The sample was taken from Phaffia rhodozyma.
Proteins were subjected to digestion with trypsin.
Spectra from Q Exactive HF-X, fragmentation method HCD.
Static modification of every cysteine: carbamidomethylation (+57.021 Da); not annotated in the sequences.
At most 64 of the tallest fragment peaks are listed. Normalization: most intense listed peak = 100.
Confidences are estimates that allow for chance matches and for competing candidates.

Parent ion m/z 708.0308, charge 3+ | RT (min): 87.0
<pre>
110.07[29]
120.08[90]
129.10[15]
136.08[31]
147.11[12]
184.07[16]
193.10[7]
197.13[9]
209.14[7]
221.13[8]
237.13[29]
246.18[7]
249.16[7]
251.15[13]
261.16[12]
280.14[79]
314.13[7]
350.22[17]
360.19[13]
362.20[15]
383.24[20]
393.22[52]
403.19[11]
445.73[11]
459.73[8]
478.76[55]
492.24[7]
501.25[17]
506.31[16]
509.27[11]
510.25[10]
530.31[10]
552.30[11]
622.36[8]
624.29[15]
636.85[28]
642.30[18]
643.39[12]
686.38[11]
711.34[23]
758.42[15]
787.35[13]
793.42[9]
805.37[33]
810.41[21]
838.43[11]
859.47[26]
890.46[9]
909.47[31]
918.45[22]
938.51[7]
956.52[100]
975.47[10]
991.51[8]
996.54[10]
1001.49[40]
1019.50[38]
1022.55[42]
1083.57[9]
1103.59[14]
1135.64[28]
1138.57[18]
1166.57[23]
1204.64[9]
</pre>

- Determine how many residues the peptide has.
  The peptide is 17 residues long.

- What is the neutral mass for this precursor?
  2121.071 Da, obtained as 3 × (m/z − 1.00728).

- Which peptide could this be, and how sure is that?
  ECRPVYLTFPTDLFHVK (near certain, 99%)

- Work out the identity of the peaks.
  y(1) +K = 147.11, y(2) +V = 246.18, y(3) +H = 383.24, y(4) +F = 530.31, y(5) +L = 643.39, y(6) +D = 758.42, y(7) +T = 859.47, y(8) +P = 956.52, y(8)++ = 478.76, y(9) +F = 1103.59, y(9)++ = 552.30, y(10) +T = 1204.64, b(5) = 642.30, b(6) +Y = 805.37, b(6)++ = 403.19, b(7) +L = 918.45, b(7)++ = 459.73, b(8) +T = 1019.50, b(8)++ = 510.25, b(9) +F = 1166.57, y(1)-H2O = 129.10, y(8)-H2O = 938.51, b(5)-H2O = 624.29, b(6)-H2O = 787.35, b(8)-H2O = 1001.49, b(8)-H2O++ = 501.25, a(7) = 890.46, a(8) = 991.51, a(9) = 1138.57, PV internal = 197.13, HV-CO internal = 209.14, HV internal = 237.13, PTD internal = 314.13, PVY internal = 360.19, PTDLFH internal = 711.34, imm H = 110.07, imm F = 120.08, imm Y = 136.08

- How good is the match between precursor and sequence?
  Theoretical m/z 708.0312; mass error -0.5 ppm.